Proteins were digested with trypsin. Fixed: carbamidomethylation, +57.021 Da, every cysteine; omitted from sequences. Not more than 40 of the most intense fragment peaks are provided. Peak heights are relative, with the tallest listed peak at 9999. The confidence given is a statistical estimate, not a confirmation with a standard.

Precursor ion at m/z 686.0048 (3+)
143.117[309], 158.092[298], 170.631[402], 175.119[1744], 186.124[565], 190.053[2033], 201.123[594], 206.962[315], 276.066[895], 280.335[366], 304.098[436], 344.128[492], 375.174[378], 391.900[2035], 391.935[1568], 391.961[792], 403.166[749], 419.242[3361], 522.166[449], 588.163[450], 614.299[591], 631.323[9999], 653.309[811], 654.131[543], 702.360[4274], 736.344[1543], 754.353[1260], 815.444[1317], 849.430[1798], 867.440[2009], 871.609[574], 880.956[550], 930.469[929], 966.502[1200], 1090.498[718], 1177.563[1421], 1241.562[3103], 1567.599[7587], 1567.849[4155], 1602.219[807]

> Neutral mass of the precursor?
By the relation M = (m/z − 1.00728) × 3, M is 2054.993 Da.

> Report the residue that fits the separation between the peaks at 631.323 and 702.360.
They sit 71.037 apart, and that matches alanine (A) (residue mass 71.037).

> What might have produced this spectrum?
[Acetyl]-M[Oxidation]NVLHTIVCDIAPDMLR
Certainty: confident

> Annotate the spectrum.
158.092 -> y1-NH3; 175.119 -> y1; 190.053 -> b1; 276.066 -> internal CD; 304.098 -> b2; 344.128 -> internal PDM; 375.174 -> a3; 403.166 -> b3; 419.242 -> y3; 614.299 -> y5-NH3; 631.323 -> y5; 653.309 -> b5; 702.360 -> y6; 736.344 -> b6-H2O; 754.353 -> b6; 815.444 -> y7; 849.430 -> b7-H2O; 867.440 -> b7; 930.469 -> y8; 966.502 -> b8; 1090.498 -> y9; 1177.563 -> b10-CH4SO; 1241.562 -> b10

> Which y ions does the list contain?
y1, y3, y5, y6, y7, y8 and y9.

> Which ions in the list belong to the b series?
b1, b2, b3, b5, b6, b7, b8 and b10.